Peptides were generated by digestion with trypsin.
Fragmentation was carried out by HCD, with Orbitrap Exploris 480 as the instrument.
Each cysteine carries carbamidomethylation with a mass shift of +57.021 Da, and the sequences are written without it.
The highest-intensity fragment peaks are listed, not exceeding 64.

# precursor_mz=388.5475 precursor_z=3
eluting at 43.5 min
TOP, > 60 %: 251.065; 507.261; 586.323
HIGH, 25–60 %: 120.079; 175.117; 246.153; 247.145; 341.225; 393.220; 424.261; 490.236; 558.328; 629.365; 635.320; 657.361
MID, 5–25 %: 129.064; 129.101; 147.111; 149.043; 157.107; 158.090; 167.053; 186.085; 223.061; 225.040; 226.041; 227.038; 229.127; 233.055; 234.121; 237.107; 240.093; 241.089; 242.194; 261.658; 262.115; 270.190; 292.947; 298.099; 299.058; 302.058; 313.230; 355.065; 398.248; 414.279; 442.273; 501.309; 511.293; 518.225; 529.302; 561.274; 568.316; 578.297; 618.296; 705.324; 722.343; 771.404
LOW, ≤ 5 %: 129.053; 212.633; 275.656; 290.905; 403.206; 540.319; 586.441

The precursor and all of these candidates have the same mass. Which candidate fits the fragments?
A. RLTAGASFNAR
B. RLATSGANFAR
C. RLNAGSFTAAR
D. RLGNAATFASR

Answer: B, RLATSGANFAR.

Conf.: 99%
Ions assigned:
120.079 imm(F)
129.064 GA internal
157.107 y1-H2O+
158.090 y1-NH3+
175.117 y1+
186.085 AN internal
212.633 b4-H2O++
229.127 y2-NH3+
234.121 NF-CO internal
242.194 a2+
246.153 y2+
262.115 NF internal
270.190 b2+
313.230 a3+
341.225 b3+
393.220 y3+
414.279 a4+
424.261 b4-H2O+
442.273 b4+
490.236 y4-NH3+
501.309 a5+
507.261 y4+
511.293 b5-H2O+
529.302 b5+
558.328 a6+
561.274 y5-NH3+
568.316 b6-H2O+
578.297 y5+
586.323 b6+
618.296 y6-NH3+
629.365 a7+
635.320 y6+
657.361 b7+
705.324 y7-NH3+
722.343 y7+
771.404 b8+